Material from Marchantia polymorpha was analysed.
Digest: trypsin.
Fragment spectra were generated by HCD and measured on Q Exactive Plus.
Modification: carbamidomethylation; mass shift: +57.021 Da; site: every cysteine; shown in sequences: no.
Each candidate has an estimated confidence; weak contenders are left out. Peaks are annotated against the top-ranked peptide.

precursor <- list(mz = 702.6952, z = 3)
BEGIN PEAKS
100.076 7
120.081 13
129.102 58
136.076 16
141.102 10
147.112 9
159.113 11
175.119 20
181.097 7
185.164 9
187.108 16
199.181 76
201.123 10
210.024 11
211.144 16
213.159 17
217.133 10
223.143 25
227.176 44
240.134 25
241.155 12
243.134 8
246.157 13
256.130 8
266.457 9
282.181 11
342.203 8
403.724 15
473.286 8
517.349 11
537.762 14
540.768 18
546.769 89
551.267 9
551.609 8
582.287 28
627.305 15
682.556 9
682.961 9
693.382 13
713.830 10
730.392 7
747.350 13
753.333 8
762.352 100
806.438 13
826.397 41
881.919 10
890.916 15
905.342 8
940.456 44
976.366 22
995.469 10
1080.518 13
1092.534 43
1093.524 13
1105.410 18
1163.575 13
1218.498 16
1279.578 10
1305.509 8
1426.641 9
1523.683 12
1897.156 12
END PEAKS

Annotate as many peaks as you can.
  120.081 imm(F)
  175.119 y1
  199.181 a2
  227.176 b2
  342.203 int IVE
  403.724 y7(2+)
  517.349 y4
  627.305 y17(3+)
  713.830 y13(2+)
  753.333 y14-H2O(2+)
  762.352 y14(2+)
  806.438 y7
  826.397 y15(2+)
  881.919 y16-H2O(2+)
  890.916 y16(2+)
  940.456 y17(2+)
  1279.578 y12
  1426.641 y13
  1523.683 y14

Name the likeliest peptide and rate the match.
LIVEKPFGDDADSSDKITR
Estimated confidence: 99%
Other contenders: none